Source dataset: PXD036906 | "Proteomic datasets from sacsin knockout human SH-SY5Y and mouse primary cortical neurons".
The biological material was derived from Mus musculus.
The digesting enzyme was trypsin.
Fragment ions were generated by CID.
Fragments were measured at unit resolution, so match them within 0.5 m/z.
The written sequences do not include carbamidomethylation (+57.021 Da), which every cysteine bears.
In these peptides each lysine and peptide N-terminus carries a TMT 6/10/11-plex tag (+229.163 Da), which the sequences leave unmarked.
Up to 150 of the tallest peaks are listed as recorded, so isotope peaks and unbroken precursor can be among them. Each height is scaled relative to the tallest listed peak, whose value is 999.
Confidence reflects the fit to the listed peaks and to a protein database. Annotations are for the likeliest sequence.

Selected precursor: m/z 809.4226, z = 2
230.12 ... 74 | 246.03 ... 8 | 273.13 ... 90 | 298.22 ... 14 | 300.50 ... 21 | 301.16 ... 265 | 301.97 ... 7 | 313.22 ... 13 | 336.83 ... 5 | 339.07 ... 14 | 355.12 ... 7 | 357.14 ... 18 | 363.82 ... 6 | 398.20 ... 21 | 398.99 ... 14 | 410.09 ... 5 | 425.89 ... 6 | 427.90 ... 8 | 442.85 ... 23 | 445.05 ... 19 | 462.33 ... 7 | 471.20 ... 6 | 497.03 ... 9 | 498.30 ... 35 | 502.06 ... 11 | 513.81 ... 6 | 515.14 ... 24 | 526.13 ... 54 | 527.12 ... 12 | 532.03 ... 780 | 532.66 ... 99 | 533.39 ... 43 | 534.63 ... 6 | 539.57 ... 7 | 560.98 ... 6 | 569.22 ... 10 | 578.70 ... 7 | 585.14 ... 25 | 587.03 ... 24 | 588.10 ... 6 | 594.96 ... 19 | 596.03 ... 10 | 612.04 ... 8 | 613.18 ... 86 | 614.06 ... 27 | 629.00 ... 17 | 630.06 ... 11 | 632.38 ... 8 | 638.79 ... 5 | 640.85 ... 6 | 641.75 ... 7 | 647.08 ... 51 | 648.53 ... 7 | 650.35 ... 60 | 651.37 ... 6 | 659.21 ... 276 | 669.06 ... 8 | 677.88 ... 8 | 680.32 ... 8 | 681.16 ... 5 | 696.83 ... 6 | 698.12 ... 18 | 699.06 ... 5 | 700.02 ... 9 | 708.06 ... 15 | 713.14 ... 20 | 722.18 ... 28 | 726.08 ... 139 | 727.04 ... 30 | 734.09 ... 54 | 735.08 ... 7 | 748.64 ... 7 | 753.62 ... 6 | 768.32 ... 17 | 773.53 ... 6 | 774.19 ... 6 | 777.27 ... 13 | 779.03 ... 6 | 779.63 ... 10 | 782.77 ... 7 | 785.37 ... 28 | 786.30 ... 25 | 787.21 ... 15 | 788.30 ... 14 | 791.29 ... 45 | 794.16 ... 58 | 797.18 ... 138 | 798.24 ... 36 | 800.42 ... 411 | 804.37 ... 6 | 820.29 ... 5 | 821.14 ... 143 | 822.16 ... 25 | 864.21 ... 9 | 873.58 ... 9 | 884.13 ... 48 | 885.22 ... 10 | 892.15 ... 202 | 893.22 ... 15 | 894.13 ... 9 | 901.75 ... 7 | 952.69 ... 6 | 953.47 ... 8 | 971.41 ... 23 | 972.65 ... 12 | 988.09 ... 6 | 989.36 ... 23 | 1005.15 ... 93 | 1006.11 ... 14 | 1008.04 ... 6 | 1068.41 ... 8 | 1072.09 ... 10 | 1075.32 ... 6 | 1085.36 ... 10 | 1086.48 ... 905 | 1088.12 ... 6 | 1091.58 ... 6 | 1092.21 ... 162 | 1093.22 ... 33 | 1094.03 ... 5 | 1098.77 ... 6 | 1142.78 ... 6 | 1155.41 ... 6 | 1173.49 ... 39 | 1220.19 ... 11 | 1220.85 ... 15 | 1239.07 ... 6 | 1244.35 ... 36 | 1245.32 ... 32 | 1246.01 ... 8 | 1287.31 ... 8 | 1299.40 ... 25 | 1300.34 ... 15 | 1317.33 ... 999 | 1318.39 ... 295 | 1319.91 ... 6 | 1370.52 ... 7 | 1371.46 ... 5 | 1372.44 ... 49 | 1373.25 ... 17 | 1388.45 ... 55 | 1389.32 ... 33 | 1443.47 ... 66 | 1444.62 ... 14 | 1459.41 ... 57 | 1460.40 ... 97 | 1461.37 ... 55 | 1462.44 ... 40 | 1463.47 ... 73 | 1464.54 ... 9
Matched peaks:
m/z 1317.33: y13
m/z 1086.48: b9
m/z 532.03: y5
m/z 800.42: prec-H2O++
m/z 1318.39: y13 isotope
m/z 659.21: y13++
m/z 301.16: b1
m/z 892.15: y9
m/z 1092.21: y11
m/z 821.14: y8
m/z 726.08: b5
m/z 797.18: b6
m/z 1005.15: y10
m/z 273.13: a1
m/z 613.18: b4
m/z 1443.47: b13
m/z 734.09: y7
m/z 526.13: b3
m/z 647.08: y6
m/z 1372.44: b12
m/z 884.13: b7
m/z 1173.49: b10
m/z 798.24: b6 isotope
m/z 1244.35: b11
m/z 1093.22: y11 isotope
m/z 1245.32: b11 isotope
m/z 727.04: b5 isotope
m/z 614.06: b4 isotope
m/z 1299.40: y13-H2O
m/z 822.16: y8 isotope
m/z 585.14: a4
m/z 515.14: y5-NH3
m/z 971.41: b8
m/z 398.20: b2
m/z 1373.25: b12 isotope
m/z 893.22: y9 isotope
m/z 1300.34: y13-H2O isotope
m/z 1006.11: y10 isotope
m/z 1444.62: b13 isotope
m/z 527.12: b3 isotope
m/z 885.22: b7 isotope
m/z 735.08: y7 isotope
Sequence: APQSLASSN[Deamidated]SAQAR
How sure: confident
Error: -0.9 ppm; Intensity explained: 77%; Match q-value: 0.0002; From protein: Neuronal migration protein doublecortin (Dcx, O88809); Protein's organism: Mus musculus; Order taken from the database: none